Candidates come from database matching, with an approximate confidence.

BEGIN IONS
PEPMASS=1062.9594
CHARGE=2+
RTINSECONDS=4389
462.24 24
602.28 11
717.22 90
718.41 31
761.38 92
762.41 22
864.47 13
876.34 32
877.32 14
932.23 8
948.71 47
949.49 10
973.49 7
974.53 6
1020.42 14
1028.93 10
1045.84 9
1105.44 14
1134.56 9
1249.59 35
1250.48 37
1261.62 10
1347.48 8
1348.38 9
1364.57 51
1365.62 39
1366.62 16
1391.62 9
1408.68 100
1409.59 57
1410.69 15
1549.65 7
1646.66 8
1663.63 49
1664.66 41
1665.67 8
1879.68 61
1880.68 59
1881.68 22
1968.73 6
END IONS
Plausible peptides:
1. (cam)-GDRSEDFGVNDDLADTDAR | 0.45
2. GD(cam)RSEDFGVNDDLADTDAR | 0.20
3. something else | 0.35
The peaks do not settle the modification site.
Neutral mass: 2123.904 Da
Peaks accounted for, assuming the first:
* 462.24 = y_4+
* 602.28 = b_5+
* 717.22 = b_6+
* 718.41 = b_6+ isotope
* 761.38 = y_7+
* 762.41 = y_7+ isotope
* 864.47 = b_7+
* 876.34 = y_8+
* 877.32 = y_8+ isotope
* 948.71 = y_17++
* 973.49 = y_9-H2O+
* 1020.42 = b_9+
* 1105.44 = y_10+
* 1134.56 = b_10+
* 1249.59 = b_11+
* 1261.62 = y_12+
* 1347.48 = b_12-NH3+
* 1364.57 = b_12+
* 1365.62 = b_12+ isotope
* 1391.62 = y_13-NH3+
* 1408.68 = y_13+
* 1409.59 = y_13+ isotope
* 1646.66 = b_15-NH3+
* 1663.63 = b_15+
* 1664.66 = b_15+ isotope
* 1879.68 = b_17+
* 1880.68 = b_17+ isotope

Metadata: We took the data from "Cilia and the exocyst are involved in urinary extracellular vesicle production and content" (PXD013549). Sample: Canis lupus familiaris. Conditions of this sample: strain: MDCK; material: extracellular vesicles from conditioned medium; medium: MEM with 5% exosome-depleted FBS; extract: ultracentrifugation pellet, tryptic digest. Digested with trypsin. Acquisition was done on LTQ Orbitrap Elite. Fragment tolerance: 0.5 m/z.